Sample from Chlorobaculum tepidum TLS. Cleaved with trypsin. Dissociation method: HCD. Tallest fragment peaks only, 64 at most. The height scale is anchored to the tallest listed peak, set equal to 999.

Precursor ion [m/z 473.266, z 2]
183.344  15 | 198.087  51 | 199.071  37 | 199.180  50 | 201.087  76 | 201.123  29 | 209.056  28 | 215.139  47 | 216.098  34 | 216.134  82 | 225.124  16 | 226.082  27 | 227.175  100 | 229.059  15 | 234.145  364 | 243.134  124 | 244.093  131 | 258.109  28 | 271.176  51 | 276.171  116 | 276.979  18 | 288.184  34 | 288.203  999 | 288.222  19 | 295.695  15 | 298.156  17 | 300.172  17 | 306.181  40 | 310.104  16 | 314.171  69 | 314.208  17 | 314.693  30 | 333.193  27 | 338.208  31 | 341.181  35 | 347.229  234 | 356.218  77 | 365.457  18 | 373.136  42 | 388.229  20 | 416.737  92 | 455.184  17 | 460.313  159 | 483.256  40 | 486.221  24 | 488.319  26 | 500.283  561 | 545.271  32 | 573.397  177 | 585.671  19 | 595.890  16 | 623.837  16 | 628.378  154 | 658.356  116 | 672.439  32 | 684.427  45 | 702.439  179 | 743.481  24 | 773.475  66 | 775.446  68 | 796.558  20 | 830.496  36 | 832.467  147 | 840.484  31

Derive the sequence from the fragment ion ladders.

Converting the precursor at m/z 473.266 (2+) to neutral mass gives 944.517 Da.

The y series goes from the C-terminus, and its starting value is water plus a proton (19.018):
y2 234.145: +215.127 = tentatively K + S, order unknown
y3 347.229: +113.084 = L/I
y4 460.313: +113.084 = L/I
y5 573.397: +113.084 = L/I
y6 702.439: +129.042 = E
y7 773.475: +71.036 = A
y8 830.496: +57.021 = G
From the end of the y ladder to the whole peptide (MH+): 115.03 = D

Reading from the N-terminal end, the b series starts at a proton (1.007):
b(n) 244.093: +243.086 = tentatively D + Q, or E + N, or G + W, order unknown
b(n) 373.136: +129.043 = E
b(n) 486.221: +113.085 = L/I

Together the steps give DGAELLL[215.127], with each open stretch written as its mass. Read L as L or I.

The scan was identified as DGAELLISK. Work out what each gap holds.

SK accounts for the 215.127 gap (calc. 215.127).
Calculated mass 944.518 Da; observed 944.517 Da.

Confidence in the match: secure, 99%
Ion assignments: 234.145 (y2), 347.229 (y3), 460.313 (y4), 573.397 (y5), 702.439 (y6), 773.475 (y7), 830.496 (y8), 244.093 (b3), 373.136 (b4), 486.221 (b5), 216.134 (y2-H2O), 684.427 (y6-H2O), 226.082 (b3-H2O), 216.098 (a3), 258.109 (int(GAE)), 314.171 (int(AEL)), 314.208 (int(LIS)), 338.208 (int(ELL-H2O)), 356.218 (int(ELL))
Probable second peptide in the scan: LGFKPDLR, charge 2, m/z 473.28; its peaks: 288.203 (y2), 500.283 (y4), 628.378 (y5), 658.356 (b6), 775.446 (y6), 832.467 (y7)